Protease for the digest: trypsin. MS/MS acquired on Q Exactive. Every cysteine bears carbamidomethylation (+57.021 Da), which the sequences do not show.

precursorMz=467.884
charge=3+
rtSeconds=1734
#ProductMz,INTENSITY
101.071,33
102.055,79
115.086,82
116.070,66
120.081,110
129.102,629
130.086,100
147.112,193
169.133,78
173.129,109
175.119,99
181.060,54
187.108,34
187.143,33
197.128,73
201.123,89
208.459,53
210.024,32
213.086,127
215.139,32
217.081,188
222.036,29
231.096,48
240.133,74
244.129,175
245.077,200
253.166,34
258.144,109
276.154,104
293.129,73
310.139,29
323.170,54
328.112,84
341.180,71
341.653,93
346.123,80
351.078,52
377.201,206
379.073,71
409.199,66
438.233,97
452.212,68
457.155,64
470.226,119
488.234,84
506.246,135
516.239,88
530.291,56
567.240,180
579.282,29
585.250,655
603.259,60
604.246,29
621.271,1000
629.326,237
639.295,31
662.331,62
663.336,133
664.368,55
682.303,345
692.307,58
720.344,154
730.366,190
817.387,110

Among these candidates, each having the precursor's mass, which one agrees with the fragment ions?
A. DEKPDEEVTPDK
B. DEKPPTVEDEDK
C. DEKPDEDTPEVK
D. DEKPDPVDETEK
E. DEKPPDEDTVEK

Which one? D, DEKPDPVDETEK.

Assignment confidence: very high, 99%
Ion assignments: 147.112: y1; 276.154: y2; 377.201: y3; 506.246: y4; 621.271: y5; 720.344: y6; 817.387: y7; 409.199: y7^2; 579.282: y10^2; 245.077: b2; 470.226: b4; 585.250: b5; 293.129: b5^2; 682.303: b6; 341.653: b6^2; 129.102: y1-H2O; 130.086: y1-NH3; 258.144: y2-H2O; 488.234: y4-H2O; 603.259: y5-H2O; 604.246: y5-NH3; 452.212: b4-H2O; 567.240: b5-H2O; 217.081: a2; 169.133: internal-PV-CO; 197.128: internal-PV; 213.086: internal-PD; 231.096: internal-ET; 310.139: internal-PDP; 328.112: internal-DET-H2O; 341.180: internal-KPD; 346.123: internal-DET; 438.233: internal-KPDP; 102.055: immonium E